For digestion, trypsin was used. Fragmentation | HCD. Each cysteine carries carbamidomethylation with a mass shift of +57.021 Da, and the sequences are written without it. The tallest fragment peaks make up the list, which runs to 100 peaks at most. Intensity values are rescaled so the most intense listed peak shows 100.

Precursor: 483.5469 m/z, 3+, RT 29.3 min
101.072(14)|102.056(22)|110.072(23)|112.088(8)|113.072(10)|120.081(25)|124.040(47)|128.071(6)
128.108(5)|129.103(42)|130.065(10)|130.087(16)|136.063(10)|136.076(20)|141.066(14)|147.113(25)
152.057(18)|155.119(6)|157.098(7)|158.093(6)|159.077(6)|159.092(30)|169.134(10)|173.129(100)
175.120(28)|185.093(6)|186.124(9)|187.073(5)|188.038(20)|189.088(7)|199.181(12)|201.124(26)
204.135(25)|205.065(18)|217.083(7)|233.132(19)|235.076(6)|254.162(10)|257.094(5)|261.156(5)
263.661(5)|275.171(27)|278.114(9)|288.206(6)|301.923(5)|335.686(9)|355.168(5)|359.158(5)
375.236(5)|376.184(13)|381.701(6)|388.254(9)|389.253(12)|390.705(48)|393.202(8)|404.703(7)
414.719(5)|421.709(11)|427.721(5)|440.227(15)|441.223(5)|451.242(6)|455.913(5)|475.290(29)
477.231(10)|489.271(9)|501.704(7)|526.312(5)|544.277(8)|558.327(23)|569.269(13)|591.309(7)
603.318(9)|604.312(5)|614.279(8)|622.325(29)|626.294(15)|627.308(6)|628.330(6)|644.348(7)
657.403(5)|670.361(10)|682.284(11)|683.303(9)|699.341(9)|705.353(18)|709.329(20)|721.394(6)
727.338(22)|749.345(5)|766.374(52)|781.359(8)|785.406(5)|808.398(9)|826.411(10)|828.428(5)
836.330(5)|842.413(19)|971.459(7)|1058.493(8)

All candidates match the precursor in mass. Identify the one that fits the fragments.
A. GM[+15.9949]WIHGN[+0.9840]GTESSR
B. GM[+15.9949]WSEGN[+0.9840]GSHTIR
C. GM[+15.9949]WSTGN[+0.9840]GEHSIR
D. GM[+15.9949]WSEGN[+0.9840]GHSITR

The answer is B.

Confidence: firm
Peak labels: y1 +R = 175.120, y2 +I = 288.206, y3 +T = 389.253, y4 +H = 526.312, y4++ = 263.661, y6 +GS = 670.361, y6++ = 335.686, y7++ +N[+0.9840] = 393.202, y8 +G = 842.413, y8++ = 421.709, y9 +E = 971.459, y10 +S = 1058.493, b2 +GM[+15.9949] = 205.065, y1-NH3 = 158.093, y3-H2O++ = 186.124, y9-H2O++ = 477.231, y11-NH3++ = 614.279, b2-CH4SO = 141.066, Imm-E = 102.056, Imm-H = 110.072, Imm-R-NH3 = 112.088, Imm-W = 159.092